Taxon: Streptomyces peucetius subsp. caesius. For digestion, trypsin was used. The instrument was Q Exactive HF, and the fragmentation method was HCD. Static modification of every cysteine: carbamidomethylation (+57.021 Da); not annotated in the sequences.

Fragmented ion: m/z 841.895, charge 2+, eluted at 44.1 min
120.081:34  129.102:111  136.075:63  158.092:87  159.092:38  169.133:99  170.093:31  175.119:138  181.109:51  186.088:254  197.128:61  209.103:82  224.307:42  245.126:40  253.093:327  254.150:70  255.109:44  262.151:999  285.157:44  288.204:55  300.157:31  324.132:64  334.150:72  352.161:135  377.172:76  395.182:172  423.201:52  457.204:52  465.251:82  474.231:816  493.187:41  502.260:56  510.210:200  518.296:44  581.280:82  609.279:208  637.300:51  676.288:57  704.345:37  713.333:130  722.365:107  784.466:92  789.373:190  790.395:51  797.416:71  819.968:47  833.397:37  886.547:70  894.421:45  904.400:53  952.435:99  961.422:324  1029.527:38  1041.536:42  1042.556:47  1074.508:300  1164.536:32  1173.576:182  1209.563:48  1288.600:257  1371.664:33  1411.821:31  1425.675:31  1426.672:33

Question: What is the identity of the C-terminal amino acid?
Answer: Arginine, R.

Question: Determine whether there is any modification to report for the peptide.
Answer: No, none.

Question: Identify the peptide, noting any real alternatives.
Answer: WAHDVLGDLSDPDSR (confidence 99%)

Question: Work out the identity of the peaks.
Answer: 158.092 is y1-NH3, 159.092 is W immonium, 175.119 is y1, 181.109 is int AH-CO, 209.103 is int AH, 245.126 is y2-NH3, 253.093 is int HD, 262.151 is y2, 324.132 is int AHD, 352.161 is int HDV, 395.182 is b3, 423.201 is int AHDV, 457.204 is y4-NH3, 474.231 is y4, 510.210 is b4, 581.280 is a5, 609.279 is b5, 676.288 is y6, 704.345 is b6-H2O, 713.333 is y13++, 722.365 is b6, 789.373 is y7, 904.400 is y8, 961.422 is y9, 1074.508 is y10, 1173.576 is y11, 1209.563 is b11, 1288.600 is y12

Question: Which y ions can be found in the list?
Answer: y1, y2, y4, y6, y7, y8, y9, y10, y11, y12 and y13.

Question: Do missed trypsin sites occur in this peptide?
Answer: No missed sites.

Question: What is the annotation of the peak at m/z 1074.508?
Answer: The peak at m/z 1074.508 is assigned to y10, which represents the last 10 residues (LGDLSDPDSR), charge 1+.